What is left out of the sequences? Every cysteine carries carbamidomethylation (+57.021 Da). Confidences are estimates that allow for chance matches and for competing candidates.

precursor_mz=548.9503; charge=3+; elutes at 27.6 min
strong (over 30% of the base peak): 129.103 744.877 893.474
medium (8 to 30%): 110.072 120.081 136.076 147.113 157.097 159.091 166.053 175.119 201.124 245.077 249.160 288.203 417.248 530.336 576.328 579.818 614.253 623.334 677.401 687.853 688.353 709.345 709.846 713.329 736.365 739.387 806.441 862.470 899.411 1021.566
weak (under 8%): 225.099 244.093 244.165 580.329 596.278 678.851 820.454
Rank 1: GVNESHKSEFIELR
How sure: 99%
Calculated mass: 1643.8267 Da; Explained intensity: 69%; Precursor neutral mass: 1643.829 Da; Order taken from the database: G1-V2
Annotated peaks:
immonium H 110.072
immonium F 120.081
a2 129.103
b2 157.097
y1 175.119
internal SH 225.099
internal NE 244.093
y2 288.203
y3 417.248
y4 530.336
y9^2+ 579.818
y10^2+ 623.334
y5 677.401
y11-H2O^2+ 678.851
y11^2+ 687.853
y11^2+ 13C 688.353
y12-NH3^2+ 736.365
y12^2+ 744.877
y6 806.441
y7 893.474
y8 1021.566

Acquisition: Sample details: run type: standard. The peptide ions were fragmented by HCD. Source: synthetic peptides.